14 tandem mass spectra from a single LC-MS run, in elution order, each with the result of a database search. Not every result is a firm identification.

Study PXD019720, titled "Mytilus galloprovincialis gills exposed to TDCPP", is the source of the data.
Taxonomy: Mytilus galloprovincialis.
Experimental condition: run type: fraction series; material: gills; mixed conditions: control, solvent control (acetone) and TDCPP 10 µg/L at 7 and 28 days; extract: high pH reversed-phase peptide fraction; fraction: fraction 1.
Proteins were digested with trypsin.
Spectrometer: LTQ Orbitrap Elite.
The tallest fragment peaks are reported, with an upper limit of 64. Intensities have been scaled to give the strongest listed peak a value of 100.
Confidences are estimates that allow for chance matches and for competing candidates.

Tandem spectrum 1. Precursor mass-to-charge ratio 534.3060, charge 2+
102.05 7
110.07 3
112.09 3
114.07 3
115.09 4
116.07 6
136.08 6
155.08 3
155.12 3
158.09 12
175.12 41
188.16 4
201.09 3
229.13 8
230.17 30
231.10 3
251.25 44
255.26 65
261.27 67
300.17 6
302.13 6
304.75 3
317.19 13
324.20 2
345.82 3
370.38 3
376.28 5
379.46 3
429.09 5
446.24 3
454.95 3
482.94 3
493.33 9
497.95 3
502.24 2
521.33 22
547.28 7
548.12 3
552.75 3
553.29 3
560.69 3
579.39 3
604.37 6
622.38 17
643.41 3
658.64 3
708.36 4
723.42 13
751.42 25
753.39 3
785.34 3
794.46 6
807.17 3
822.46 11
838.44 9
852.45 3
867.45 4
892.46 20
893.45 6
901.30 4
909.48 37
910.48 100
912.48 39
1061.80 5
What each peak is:
y1+: 175.12
cleaved tag: 230.17
b4+: 751.42
b2+: 521.33
b3+: 622.38
y3+: 317.19
a4+: 723.42
y1-NH3+: 158.09
b5+: 822.46
a2+: 493.33
y2-NH3+: 229.13
imm E: 102.05
y5+: 547.28
a5+: 794.46
b3-H2O+: 604.37
internal TEA: 302.13
y3-NH3+: 300.17
imm Y: 136.08
imm R-NH3: 112.09
y4+: 446.24
Top candidate: K(+229.16)YTEAAR (0.60)

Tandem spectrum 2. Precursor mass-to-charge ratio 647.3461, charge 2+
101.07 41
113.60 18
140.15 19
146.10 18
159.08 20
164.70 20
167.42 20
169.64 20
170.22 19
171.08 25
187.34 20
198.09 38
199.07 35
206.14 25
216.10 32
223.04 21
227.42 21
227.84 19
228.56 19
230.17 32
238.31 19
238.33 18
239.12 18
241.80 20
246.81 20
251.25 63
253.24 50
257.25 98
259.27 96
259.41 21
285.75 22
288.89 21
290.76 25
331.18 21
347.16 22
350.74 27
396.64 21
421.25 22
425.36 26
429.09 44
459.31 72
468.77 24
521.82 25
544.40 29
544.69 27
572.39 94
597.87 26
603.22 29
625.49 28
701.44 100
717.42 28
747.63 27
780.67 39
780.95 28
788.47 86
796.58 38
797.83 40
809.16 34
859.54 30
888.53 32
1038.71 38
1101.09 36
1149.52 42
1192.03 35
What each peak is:
b4+: 701.44
b3+: 572.39
b5+: 788.47
b2+: 459.31
imm Q: 101.07
cleaved tag: 230.17
a3+: 544.40
Top candidate: TK(+229.16)LESQSQSG (0.35)

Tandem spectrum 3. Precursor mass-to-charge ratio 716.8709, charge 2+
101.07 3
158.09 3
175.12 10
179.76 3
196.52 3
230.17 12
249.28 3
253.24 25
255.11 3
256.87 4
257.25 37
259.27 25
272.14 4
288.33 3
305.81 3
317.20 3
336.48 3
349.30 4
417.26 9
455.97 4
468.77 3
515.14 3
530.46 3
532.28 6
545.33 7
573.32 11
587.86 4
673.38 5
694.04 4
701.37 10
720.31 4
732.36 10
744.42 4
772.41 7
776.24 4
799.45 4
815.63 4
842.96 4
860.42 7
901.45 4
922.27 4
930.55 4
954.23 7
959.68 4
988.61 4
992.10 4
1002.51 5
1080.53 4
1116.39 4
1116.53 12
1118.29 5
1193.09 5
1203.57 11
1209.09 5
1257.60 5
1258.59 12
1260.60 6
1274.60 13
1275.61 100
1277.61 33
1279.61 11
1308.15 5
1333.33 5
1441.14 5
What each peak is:
cleaved tag: 230.17
y11+: 1116.53
b4+: 573.32
y1+: 175.12
b5+: 701.37
y7+: 732.36
a3+: 417.26
a4+: 545.33
b6+: 772.41
y8+: 860.42
y5+: 532.28
a5+: 673.38
b8+: 1002.51
y2-NH3+: 272.14
b7+: 901.45
a6+: 744.42
imm Q: 101.07
b1+: 317.20
y1-NH3+: 158.09
Top candidate: (+229.16)-SGAQQAETAANR (0.99)

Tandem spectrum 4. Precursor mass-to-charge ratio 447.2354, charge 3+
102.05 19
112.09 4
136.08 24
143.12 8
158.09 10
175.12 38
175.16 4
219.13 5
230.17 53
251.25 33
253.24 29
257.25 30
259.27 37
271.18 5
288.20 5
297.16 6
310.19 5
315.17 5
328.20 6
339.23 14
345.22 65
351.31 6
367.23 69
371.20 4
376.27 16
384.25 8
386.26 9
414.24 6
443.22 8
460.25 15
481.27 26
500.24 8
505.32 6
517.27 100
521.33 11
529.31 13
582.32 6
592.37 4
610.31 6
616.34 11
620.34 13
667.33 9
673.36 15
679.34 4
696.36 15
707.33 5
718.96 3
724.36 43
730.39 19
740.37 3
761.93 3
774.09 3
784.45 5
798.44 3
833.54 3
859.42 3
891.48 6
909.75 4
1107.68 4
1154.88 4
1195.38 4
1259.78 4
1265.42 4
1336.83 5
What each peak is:
y5+: 517.27
b1+: 367.23
y3+: 345.22
cleaved tag: 230.17
b5+: 724.36
y1+: 175.12
b2+: 481.27
imm E: 102.05
y8+: 730.39
a5+: 696.36
y4+: 460.25
y7+: 673.36
a1+: 339.23
y6+: 616.34
y1-NH3+: 158.09
b4+: 667.33
y5-NH3+: 500.24
y4-NH3+: 443.22
b3+: 610.31
y3-NH3+: 328.20
a3+: 582.32
b5-NH3+: 707.33
y2-NH3+: 271.18
y2+: 288.20
imm R-NH3: 112.09
y9+: 859.42
Top candidate: (+229.16)-HNEGGVGN(+0.98)GLR (0.99)

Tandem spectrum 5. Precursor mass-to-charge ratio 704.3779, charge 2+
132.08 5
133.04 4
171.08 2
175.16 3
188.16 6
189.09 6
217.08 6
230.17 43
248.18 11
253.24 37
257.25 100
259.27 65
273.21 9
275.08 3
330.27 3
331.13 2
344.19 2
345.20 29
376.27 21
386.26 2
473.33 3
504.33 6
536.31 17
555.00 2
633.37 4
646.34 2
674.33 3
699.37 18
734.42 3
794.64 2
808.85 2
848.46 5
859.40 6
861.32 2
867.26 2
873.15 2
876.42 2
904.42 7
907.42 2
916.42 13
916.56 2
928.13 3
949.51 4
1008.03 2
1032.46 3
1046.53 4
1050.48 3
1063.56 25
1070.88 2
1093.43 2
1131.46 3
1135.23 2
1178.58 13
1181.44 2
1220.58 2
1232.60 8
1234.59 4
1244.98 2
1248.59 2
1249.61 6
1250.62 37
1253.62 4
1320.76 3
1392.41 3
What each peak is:
cleaved tag: 230.17
b1+: 345.20
y7+: 1063.56
y1+: 376.27
b6+: 904.42
y2+: 504.33
y5+: 848.46
y3+: 633.37
y6+: 949.51
y7-NH3+: 1046.53
b4+: 674.33
y4+: 734.42
b7+: 1032.46
a6+: 876.42
a4+: 646.34
Top candidate: (+229.16)-N(+0.98)NTNTEQK(+229.16) (0.99)

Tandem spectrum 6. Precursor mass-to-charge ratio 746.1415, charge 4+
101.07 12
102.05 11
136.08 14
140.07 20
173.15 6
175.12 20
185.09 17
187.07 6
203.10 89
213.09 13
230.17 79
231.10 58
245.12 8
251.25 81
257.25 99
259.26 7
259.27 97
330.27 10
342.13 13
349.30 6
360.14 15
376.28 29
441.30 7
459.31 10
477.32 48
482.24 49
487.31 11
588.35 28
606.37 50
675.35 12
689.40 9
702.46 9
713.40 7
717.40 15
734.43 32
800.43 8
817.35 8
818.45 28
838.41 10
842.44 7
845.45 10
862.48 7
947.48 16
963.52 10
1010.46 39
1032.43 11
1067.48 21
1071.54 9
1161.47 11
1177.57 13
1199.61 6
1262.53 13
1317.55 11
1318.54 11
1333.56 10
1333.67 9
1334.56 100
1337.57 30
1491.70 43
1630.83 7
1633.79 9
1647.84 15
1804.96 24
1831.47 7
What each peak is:
a2+: 203.10
cleaved tag: 230.17
b2+: 231.10
y3+: 606.37
y2+: 477.32
y4+: 734.43
y1+: 376.28
y3-H2O+: 588.35
y11+: 1804.96
y4-NH3+: 717.40
b3+: 360.14
b2-H2O+: 213.09
b8+: 1177.57
b3-H2O+: 342.13
imm Q: 101.07
imm E: 102.05
y5-NH3+: 845.45
y6+: 963.52
y2-H2O+: 459.31
internal TETK(+229.16): 689.40
internal K(+229.16)EPE: 713.40
internal PEK(+229.16)EE: 842.44
y5+: 862.48
Top candidate: TEETETK(+229.16)EPEK(+229.16)EETQQETK(+229.16) (0.99)

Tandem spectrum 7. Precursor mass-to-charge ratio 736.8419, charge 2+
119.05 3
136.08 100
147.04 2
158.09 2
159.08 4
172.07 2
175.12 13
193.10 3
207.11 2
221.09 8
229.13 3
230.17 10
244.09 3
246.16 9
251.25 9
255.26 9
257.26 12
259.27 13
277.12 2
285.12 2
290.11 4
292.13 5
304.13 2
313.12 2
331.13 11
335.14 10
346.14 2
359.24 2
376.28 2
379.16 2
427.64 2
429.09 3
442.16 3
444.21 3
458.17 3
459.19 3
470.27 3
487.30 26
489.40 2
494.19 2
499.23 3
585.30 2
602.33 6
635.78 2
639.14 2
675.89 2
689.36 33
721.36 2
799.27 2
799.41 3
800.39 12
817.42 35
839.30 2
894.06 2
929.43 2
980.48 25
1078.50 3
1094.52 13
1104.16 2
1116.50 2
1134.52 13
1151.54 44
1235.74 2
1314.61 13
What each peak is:
imm Y: 136.08
y10+: 1151.54
y7+: 817.42
y6+: 689.36
y4+: 487.30
y8+: 980.48
y1+: 175.12
y9+: 1094.52
y11+: 1314.61
y10-NH3+: 1134.52
y7-NH3+: 800.39
internal QSD: 331.13
internal YGN: 335.14
y2+: 246.16
internal YG: 221.09
y5+: 602.33
internal YQ: 292.13
b2+: 159.08
internal YG-CO: 193.10
internal DQ: 244.09
y7-H2O+: 799.41
y2-NH3+: 229.13
internal QSDQ: 459.19
y4-NH3+: 470.27
internal SDQI: 444.21
y3+: 359.24
internal GN: 172.07
internal QSD-H2O: 313.12
internal YQSD: 494.19
b4+: 379.16
y1-NH3+: 158.09
b3-H2O+: 304.13
y5-NH3+: 585.30
Top candidate: SAYGNYQSDQIAR (0.99)

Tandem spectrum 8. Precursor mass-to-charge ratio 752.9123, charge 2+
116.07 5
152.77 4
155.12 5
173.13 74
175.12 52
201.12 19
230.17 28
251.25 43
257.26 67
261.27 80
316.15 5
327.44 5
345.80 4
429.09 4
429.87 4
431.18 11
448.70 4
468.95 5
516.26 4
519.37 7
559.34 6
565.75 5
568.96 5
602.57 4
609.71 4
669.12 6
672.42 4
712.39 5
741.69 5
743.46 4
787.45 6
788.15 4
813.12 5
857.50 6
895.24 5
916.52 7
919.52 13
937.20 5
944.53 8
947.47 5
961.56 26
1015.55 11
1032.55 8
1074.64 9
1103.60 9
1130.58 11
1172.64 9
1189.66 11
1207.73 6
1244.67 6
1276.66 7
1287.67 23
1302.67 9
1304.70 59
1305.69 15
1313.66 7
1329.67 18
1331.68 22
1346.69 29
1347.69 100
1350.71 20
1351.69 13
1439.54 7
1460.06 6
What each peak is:
a2+: 173.13
y9+: 1304.70
y1+: 175.12
cleaved tag: 230.17
y6+: 961.56
y9-NH3+: 1287.67
b2+: 201.12
b4+: 431.18
y7+: 1074.64
y8-NH3+: 1172.64
y6-NH3+: 944.53
internal SNK(+229.16): 559.34
y5-NH3+: 857.50
b3+: 316.15
y4-NH3+: 743.46
Top candidate: TVDDLSNK(+229.16)IDR (0.99)

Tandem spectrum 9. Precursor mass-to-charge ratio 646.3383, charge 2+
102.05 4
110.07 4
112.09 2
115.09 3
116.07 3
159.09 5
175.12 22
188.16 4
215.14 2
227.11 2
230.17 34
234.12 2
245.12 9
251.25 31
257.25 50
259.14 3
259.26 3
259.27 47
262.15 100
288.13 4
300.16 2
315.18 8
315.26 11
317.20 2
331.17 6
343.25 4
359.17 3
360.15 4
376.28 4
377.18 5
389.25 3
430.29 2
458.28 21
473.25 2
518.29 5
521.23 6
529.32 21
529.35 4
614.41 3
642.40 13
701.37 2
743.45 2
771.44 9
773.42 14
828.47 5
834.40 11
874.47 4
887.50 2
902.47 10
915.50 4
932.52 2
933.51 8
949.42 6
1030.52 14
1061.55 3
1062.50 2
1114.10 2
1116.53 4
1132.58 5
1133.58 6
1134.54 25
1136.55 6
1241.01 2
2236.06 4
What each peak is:
y2+: 262.15
cleaved tag: 230.17
y1+: 175.12
b3+: 529.32
b2+: 458.28
b8+: 1030.52
b4+: 642.40
a1+: 315.26
y8+: 834.40
b5+: 771.44
y2-NH3+: 245.12
y9+: 949.42
y5+: 521.23
y3+: 377.18
b6+: 828.47
b1+: 343.25
y3-NH3+: 360.15
imm E: 102.05
b7+: 915.50
a4+: 614.41
y3-H2O+: 359.17
internal DAL: 300.16
imm R-NH3: 112.09
a7+: 887.50
a5+: 743.45
a2+: 430.29
Top candidate: (+229.16)-IDALEGSN(+0.98)SR (0.99)

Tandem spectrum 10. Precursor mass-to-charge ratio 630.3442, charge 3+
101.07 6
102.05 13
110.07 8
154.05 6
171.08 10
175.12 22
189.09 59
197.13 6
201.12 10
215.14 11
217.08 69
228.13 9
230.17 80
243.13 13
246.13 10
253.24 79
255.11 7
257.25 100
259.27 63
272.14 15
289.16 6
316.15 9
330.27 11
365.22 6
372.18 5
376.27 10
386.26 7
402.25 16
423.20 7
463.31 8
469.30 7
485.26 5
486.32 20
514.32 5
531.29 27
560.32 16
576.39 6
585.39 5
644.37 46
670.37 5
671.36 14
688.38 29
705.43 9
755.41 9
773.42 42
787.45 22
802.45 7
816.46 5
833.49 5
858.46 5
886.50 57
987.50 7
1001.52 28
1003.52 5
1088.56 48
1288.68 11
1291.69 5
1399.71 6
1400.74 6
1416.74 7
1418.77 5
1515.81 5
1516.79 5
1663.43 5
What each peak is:
cleaved tag: 230.17
b2+: 217.08
a2+: 189.09
y7+: 886.50
y9+: 1088.56
y5+: 644.37
y6+: 773.42
internal QK(+229.16)SD: 688.38
y8+: 1001.52
y4+: 531.29
y1+: 175.12
y11++: 787.45
internal QK(+229.16): 486.32
internal K(+229.16)SD: 560.32
y3+: 402.25
y2-NH3+: 272.14
b10-NH3++: 671.36
imm E: 102.05
internal LE: 243.13
internal LE-CO: 215.14
internal VQ: 228.13
b3+: 316.15
y6-H2O+: 755.41
imm Q: 101.07
y2+: 289.16
internal VQK(+229.16): 585.39
b7+: 1003.52
internal ELE: 372.18
internal LELE: 485.26
Top candidate: SEVQK(+229.16)SDLELEINR (0.99)

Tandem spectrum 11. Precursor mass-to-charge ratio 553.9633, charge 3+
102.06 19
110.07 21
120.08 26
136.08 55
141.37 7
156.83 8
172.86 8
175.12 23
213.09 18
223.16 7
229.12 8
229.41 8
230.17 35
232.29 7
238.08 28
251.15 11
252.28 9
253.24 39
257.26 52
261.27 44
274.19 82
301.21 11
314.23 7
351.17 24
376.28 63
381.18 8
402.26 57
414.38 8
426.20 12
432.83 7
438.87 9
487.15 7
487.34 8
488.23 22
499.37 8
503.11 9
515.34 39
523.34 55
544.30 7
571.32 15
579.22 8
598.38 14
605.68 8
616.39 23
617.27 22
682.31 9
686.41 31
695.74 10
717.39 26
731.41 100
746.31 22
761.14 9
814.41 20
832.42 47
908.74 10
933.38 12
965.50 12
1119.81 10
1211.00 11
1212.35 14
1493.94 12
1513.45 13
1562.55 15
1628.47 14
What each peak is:
b5+: 731.41
y2+: 274.19
b2+: 402.26
y8+: 832.42
b3+: 515.34
cleaved tag: 230.17
y7+: 717.39
y1+: 175.12
b4+: 616.39
y8-H2O+: 814.41
y5-H2O+: 571.32
b4-H2O+: 598.38
b1+: 301.21
a3+: 487.34
Top candidate: (+229.16)-ATLTDPN(+0.98)GATVDVR (0.90)

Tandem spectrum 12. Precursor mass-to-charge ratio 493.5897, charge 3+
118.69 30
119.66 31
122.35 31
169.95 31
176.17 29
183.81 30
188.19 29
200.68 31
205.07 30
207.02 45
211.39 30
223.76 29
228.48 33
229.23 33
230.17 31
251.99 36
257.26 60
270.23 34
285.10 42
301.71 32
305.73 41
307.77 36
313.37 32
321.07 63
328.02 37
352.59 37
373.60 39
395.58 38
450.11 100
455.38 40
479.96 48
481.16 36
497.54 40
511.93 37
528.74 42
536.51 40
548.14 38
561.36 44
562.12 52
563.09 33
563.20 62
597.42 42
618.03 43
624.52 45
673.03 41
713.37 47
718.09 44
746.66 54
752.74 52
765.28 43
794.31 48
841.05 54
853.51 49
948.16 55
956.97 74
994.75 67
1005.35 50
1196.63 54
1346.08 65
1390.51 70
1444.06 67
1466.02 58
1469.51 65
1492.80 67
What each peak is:
b3+: 450.11
b2+: 321.07
b4+: 563.20
y3+: 561.36
cleaved tag: 230.17
Top candidate: C(+57.02)C(+57.02)EIIELNAK(+229.16) (0.45)

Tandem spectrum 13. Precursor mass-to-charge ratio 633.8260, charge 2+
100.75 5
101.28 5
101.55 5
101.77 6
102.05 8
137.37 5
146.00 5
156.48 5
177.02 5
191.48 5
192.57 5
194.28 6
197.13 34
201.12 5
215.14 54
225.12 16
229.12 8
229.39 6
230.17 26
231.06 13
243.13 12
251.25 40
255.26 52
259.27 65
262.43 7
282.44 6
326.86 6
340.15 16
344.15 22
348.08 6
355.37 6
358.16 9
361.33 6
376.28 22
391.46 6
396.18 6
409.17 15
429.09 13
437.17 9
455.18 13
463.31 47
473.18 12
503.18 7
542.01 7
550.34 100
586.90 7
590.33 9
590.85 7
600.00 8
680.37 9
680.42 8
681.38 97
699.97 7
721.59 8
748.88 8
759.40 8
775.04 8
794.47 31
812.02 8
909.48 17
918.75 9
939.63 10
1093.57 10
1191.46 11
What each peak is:
y3+: 550.34
y4+: 681.38
a2+: 215.14
y2+: 463.31
y5+: 794.47
cleaved tag: 230.17
y1+: 376.28
internal LDD: 344.15
y6+: 909.48
b3-H2O+: 340.15
b2-H2O+: 225.12
b4-H2O+: 455.18
internal DD: 231.06
b4+: 473.18
b2+: 243.13
b3+: 358.16
a1+: 102.05
internal LD: 229.12
internal LD-CO: 201.12
Top candidate: ELDDLMSSK(+229.16) (0.99)

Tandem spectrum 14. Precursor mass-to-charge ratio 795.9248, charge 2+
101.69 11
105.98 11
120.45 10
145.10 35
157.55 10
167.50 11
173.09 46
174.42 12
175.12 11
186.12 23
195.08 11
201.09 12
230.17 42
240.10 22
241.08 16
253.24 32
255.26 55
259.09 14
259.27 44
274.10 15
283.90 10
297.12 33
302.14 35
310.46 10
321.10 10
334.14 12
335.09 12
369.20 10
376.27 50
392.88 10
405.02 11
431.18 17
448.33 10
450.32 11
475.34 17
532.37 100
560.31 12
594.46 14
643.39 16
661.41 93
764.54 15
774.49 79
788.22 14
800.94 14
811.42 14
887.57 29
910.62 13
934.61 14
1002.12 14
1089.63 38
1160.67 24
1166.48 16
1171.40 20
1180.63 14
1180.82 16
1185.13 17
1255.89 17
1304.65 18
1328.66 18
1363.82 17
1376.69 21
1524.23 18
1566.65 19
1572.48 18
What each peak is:
y3+: 532.37
y4+: 661.41
y5+: 774.49
y1+: 376.27
b2+: 173.09
cleaved tag: 230.17
y8+: 1089.63
b3+: 302.14
a2+: 145.10
y6+: 887.57
y9+: 1160.67
y2+: 475.34
b4+: 431.18
y4-H2O+: 643.39
internal EE-H2O: 241.08
internal ADS: 274.10
internal EE: 259.09
internal AE: 201.09
Top candidate: TAEEADSLLEGVK(+229.16) (0.99)